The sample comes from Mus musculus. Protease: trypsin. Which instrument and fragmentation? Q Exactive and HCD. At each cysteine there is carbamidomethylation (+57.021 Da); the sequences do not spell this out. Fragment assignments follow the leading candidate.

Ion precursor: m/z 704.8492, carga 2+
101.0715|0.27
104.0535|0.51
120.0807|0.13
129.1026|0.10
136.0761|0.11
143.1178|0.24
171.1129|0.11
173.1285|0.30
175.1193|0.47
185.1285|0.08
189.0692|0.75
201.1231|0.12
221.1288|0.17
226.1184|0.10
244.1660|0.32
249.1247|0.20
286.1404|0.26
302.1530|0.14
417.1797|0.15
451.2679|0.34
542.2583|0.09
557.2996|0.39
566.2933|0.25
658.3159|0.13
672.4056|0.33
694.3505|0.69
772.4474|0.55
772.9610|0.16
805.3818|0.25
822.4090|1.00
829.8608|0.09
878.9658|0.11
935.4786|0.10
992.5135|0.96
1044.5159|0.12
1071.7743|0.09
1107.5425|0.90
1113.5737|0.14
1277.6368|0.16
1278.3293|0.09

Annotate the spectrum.
y1 = 175.1193; y3 = 451.2679; y4 = 566.2933; y5 = 694.3505; y6 = 822.4090; y8 = 992.5135; y9 = 1107.5425; y11 = 1277.6368; b2 = 189.0692; b3 = 302.1530; b4 = 417.1797; y6-NH3 = 805.3818; int(GL-CO) = 143.1178; int(GL) = 171.1129; int(GLD) = 286.1404; imm Q = 101.0715; imm M = 104.0535; imm Y = 136.0761

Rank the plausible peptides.
MGLDGLQQDYIR, 0.99

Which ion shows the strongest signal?
The signal at m/z 822.4090 is annotated y6: the last 6 residues (QQDYIR), charge 1+.

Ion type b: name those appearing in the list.
b2, b3 and b4.